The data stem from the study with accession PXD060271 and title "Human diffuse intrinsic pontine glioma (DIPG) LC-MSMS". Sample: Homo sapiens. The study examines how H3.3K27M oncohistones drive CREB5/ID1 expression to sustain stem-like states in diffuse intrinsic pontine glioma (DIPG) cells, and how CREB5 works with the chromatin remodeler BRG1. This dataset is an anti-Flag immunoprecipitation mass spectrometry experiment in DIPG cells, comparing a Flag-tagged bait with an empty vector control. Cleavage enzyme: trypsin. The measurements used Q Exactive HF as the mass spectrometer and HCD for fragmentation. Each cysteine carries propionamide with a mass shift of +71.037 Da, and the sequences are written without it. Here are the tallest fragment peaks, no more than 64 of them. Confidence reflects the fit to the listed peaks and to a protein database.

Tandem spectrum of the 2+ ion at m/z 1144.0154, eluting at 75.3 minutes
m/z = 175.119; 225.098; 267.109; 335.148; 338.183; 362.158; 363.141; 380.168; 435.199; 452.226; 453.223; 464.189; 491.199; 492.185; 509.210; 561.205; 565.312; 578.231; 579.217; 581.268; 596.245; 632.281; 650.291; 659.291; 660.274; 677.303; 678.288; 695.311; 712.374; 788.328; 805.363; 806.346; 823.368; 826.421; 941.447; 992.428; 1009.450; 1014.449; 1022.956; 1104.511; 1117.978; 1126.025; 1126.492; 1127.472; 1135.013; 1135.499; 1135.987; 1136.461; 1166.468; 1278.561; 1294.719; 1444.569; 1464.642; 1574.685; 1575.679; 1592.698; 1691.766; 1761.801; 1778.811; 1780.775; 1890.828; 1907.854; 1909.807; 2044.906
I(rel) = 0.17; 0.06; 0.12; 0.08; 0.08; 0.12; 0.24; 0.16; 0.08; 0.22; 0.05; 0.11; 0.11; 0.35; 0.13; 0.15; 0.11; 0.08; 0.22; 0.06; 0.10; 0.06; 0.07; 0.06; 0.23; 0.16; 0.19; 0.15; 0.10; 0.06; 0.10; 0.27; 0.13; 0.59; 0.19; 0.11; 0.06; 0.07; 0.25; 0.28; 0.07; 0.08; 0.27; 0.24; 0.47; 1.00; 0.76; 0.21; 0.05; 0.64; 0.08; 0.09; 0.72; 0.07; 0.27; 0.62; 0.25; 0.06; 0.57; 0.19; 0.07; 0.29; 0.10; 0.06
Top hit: QNHESVQWCYDNFINYR
Certainty: 90%
PTMs: only the fixed ones; Elemental formula: C101H139N29O31S; Precursor mass error: +10.9 ppm; Backbone bonds with an ion: 15 of 16; Source protein: ATP-dependent RNA helicase DHX15 (DHX15, O43143); Position in protein: 636-652; Precursor neutral mass: 2286.016 Da
Peak assignments: 1135.499 [prec-NH3++] | 1464.642 [y10] | 1278.561 [y9] | 1592.698 [y11] | 826.421 [y6] | 1778.811 [y13] | 492.185 [b4-NH3] | 1907.854 [y14] | 1104.511 [y8] | 806.346 [b7-NH3] | 1575.679 [y11-NH3] | 1022.956 [y15++] | 1691.766 [y12] | 363.141 [b3-NH3] | 579.217 [b5-NH3] | 452.226 [y3] | 941.447 [y7] | 678.288 [b6-NH3] | 175.119 [y1] | 380.168 [b3] | 677.303 [b6-H2O] | 695.311 [b6] | 823.368 [b7] | 509.210 [b4] | 362.158 [b3-H2O] | 267.109 [internal HE] | 491.199 [b4-H2O] | 992.428 [b8-NH3] | 565.312 [y4] | 596.245 [b5] | 805.363 [b7-H2O] | 712.374 [y5] | 1444.569 [b11-NH3] | 435.199 [y3-NH3] | 338.183 [y2] | 578.231 [b5-H2O] | 1014.449 [y15-NH3++] | 1574.685 [y11-H2O] | 1890.828 [y14-NH3] | 225.098 [b2-H2O] | 1009.450 [b8] | 2044.906 [y15] | 1166.468 [b9-NH3]